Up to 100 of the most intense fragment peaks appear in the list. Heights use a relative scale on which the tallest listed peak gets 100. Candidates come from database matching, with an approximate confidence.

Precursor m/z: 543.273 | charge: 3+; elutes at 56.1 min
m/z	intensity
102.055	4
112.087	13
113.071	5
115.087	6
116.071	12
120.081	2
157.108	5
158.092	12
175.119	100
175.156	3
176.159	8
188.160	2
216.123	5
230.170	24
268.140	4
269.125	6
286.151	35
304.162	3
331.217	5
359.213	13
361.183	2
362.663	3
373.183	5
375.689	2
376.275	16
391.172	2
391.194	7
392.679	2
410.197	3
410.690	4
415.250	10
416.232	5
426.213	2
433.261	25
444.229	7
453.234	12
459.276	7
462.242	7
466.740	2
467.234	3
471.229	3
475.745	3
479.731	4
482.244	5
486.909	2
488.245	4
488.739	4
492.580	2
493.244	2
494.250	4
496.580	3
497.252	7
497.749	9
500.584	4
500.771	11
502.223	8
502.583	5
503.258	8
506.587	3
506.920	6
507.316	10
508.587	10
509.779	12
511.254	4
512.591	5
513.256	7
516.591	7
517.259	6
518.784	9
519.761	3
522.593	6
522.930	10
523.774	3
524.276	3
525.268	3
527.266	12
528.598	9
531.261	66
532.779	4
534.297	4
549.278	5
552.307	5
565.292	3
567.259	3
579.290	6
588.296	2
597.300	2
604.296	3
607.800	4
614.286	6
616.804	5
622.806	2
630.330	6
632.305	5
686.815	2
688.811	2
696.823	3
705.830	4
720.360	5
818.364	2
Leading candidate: (tmt)-EGDVLTLLESER with a calcium ion in place of two protons (+37.947 Da) (unlocalised)
Reliability: 0.90
Source protein: Small ribosomal subunit protein eS28 (Rps28, P62858)
Peak labels:
- imm. E, 102.055
- imm. R-NH3, 112.087
- y1-H2O+, 157.108
- y1-NH3+, 158.092
- y1+, 175.119
- tag ion, 230.170
- y2-H2O+, 286.151
- y2+, 304.162
- a1+, 331.217
- b1+, 359.213
- y3-H2O+, 373.183
- y3+, 391.194
- y6++, 392.679
- b2+, 416.232
- b3-H2O+, 513.256
- b3+, 531.261
- y9++, 549.278
- b4+, 630.330

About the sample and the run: The sample material stems from Mus musculus. For digestion, trypsin was used. Instrument: Q Exactive; fragmentation: HCD.